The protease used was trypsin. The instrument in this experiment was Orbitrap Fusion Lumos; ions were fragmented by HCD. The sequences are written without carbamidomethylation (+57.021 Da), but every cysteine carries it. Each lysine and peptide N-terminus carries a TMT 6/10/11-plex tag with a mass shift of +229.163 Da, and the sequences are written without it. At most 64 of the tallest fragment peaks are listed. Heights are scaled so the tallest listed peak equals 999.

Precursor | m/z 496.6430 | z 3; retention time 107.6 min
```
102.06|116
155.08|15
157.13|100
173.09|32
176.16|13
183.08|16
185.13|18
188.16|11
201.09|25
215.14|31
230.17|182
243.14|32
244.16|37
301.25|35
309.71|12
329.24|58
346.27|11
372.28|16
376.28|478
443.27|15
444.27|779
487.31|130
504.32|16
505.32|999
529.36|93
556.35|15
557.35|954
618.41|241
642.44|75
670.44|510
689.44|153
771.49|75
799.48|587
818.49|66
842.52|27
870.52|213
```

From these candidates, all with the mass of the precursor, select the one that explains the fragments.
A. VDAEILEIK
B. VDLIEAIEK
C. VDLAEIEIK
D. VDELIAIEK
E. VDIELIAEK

VDLIEAIEK, candidate B. Matching b and y ions: 7 for A, 12 for B, 7 for C, 9 for D and 7 for E.

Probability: 99%
Assigned peaks:
376.28,y1 +K
505.32,y2 +E
618.41,y3 +I
309.71,y3 2+
689.44,y4 +A
818.49,y5 +E
329.24,b1 +V
444.27,b2 +D
557.35,b3 +L
670.44,b4 +I
799.48,b5 +E
870.52,b6 +A
487.31,y2-H2O
244.16,y2-H2O 2+
301.25,a1
529.36,a3
642.44,a4
771.49,a5
842.52,a6
157.13,internal AI-CO
173.09,internal EA-CO
183.08,internal EA-H2O
185.13,internal AI
201.09,internal EA
215.14,internal IE-CO
243.14,internal IE
102.06,imm(E)
230.17,whole tag